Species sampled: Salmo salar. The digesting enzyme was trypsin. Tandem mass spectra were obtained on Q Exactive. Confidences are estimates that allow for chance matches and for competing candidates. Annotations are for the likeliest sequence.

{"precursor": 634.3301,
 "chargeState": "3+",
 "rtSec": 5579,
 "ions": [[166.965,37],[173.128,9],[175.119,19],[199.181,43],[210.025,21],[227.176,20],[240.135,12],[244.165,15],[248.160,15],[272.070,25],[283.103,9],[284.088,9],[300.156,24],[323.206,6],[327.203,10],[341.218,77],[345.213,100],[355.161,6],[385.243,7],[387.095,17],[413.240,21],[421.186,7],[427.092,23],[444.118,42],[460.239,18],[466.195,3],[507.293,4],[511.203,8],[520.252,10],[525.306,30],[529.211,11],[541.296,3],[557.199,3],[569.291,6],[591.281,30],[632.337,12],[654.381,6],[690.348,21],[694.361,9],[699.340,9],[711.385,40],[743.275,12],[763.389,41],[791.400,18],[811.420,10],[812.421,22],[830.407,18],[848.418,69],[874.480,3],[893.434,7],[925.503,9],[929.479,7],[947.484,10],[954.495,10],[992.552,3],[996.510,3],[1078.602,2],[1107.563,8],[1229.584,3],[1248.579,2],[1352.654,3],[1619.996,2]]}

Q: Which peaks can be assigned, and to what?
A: 199.18 (a(2)), 227.18 (b(2)), 248.16 (y(2)), 300.16 (internal LDA), 327.20 (y(3)-H2O), 345.21 (y(3)), 385.24 (a(4)), 413.24 (b(4)), 460.24 (y(4)), 591.28 (y(5)), 654.38 (b(6)), 690.35 (y(6)), 791.40 (y(7)), 830.41 (y(8)-H2O), 848.42 (y(8)), 929.48 (y(9)-H2O), 947.48 (y(9)), 954.50 (b(9)), 1229.58 (y(12)-H2O)

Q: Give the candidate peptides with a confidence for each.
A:
1. ILDALQGNEVGTVMDPTK (confidence 99%)

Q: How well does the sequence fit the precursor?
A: The expected m/z is 634.3277, making the error +3.8 ppm.

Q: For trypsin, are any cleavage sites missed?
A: None present.

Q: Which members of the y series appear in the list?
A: y2, y3, y4, y5, y6, y7, y8 and y9.

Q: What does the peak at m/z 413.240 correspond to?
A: The ion observed at m/z 413.240 is b(4). It represents the first 4 residues (ILDA), charge 1+.